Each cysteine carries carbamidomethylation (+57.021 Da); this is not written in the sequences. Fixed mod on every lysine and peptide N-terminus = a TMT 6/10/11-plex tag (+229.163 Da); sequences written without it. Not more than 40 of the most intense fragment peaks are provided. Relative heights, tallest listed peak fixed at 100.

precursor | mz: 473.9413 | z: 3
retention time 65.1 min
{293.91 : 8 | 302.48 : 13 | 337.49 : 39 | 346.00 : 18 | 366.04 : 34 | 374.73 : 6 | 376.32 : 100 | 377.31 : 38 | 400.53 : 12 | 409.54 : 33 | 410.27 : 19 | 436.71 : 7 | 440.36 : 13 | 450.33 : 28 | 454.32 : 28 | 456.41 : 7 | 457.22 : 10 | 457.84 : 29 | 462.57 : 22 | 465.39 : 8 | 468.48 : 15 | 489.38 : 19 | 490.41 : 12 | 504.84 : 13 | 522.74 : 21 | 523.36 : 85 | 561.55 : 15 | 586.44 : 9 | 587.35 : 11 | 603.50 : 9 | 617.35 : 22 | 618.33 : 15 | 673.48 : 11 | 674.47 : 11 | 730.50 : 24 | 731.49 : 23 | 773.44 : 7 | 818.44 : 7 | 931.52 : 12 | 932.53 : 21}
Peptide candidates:
1. EEEISNLK - 99%
Modified residues: only the fixed ones
Matched intensity: 40%
Bonds covered: 6 of 7
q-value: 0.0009
Protein match: Rho-associated protein kinase 1 (ROCK1, Q13464)
Measured neutral mass: 1418.802 Da
Stretches of unproven order: E1-E2
Marked peaks: y3++ 302.48 | y4++ 346.00 | b4++ 366.04 | y1+ 376.32 | b5++ 409.54 | b6-H2O++ 457.22 | y2+ 489.38 | y3-NH3+ 586.44 | y3+ 603.50 | b3+ 617.35 | y4-NH3+ 673.48 | b4+ 730.50 | b6+ 931.52 | y6+ 932.53

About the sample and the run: The sample material stems from Homo sapiens. Sample details: run type: fraction series; strain: Jurkat; material: cells; health: T-cell acute lymphoblastic leukemia cell line; time: 4 hours; tmt channels: vehicle (DMSO) x3, ALV1 1 µM, ALV2 1 µM; fraction: 20. The peptides result from digestion with trypsin. Instrument used: Orbitrap Fusion Lumos. Fragmentation used: CID. Fragment m/z values are accurate only to about 0.5.